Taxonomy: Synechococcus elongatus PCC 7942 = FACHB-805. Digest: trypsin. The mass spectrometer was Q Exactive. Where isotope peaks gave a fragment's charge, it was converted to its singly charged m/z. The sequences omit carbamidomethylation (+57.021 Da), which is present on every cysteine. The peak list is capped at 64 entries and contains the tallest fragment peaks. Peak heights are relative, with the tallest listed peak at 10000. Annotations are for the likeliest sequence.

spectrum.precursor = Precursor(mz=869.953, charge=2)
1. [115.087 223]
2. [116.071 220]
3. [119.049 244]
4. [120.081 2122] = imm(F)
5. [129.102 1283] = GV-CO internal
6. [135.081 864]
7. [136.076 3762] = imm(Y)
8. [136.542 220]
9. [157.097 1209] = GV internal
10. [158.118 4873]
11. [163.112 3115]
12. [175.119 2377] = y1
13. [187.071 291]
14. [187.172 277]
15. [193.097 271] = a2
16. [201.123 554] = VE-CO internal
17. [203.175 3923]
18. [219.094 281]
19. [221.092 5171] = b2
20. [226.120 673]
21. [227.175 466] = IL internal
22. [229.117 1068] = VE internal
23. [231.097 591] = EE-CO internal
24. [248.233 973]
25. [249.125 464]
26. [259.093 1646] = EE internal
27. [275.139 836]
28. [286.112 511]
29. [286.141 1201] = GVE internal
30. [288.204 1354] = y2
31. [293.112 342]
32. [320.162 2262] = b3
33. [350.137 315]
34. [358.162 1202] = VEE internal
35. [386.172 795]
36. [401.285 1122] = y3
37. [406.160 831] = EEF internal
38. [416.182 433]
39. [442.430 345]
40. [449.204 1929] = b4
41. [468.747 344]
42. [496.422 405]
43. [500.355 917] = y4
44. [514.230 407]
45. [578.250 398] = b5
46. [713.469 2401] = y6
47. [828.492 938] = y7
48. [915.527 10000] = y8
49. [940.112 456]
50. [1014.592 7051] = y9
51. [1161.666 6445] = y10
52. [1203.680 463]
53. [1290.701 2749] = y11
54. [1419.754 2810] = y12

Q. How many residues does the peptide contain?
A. Its length is 15 residues.

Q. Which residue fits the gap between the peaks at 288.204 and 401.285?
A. The two peaks differ by 113.081; this matches leucine or isoleucine (L/I), residue mass 113.084.

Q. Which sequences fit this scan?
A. YGVEEFVSDNVVILR (0.99)

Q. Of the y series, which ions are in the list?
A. y1, y2, y3, y4, y6, y7, y8, y9, y10, y11 and y12.

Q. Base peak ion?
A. Ion: y8. m/z: 915.527. Corresponds to the last 8 residues (SDNVVILR), charge 1+.

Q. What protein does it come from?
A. Circadian clock oscillator protein KaiC (kaiC, Q79PF4), residues 194 to 208.